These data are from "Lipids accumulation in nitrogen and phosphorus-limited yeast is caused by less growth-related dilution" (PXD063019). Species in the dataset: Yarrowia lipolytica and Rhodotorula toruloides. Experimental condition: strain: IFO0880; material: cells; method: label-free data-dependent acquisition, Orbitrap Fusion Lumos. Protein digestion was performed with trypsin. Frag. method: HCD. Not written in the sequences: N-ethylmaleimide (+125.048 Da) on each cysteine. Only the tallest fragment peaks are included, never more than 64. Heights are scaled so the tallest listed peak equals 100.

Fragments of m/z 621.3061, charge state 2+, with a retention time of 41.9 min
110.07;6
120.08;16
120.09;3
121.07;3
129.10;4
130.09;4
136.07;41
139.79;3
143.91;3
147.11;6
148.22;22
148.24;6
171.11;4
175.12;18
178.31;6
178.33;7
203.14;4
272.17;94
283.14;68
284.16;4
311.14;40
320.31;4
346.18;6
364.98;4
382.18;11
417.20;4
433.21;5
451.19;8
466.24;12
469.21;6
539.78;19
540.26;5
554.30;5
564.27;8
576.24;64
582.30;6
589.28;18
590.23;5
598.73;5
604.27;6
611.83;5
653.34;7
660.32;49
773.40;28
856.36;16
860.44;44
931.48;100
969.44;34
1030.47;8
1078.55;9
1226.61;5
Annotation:
Imm-H 110.07
Imm-F 120.08
Imm-Y 136.07
y1 175.12
a2 283.14
b2 311.14
b3 382.18
b4-18 451.19
y8^2 466.24
b4 469.21
y9^2 539.78
y4 589.28
y5 660.32
y6 773.40
y7 860.44
y8 931.48
y9 1078.55
Best candidate: YFASLANYHR
Confidence: 0.99
Also possible: none found
Modifications: none | Calculated mass: 1240.5989 Da | Cleavages seen: 7 of 9 | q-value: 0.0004 | Residues whose order the peaks leave open: N7-H9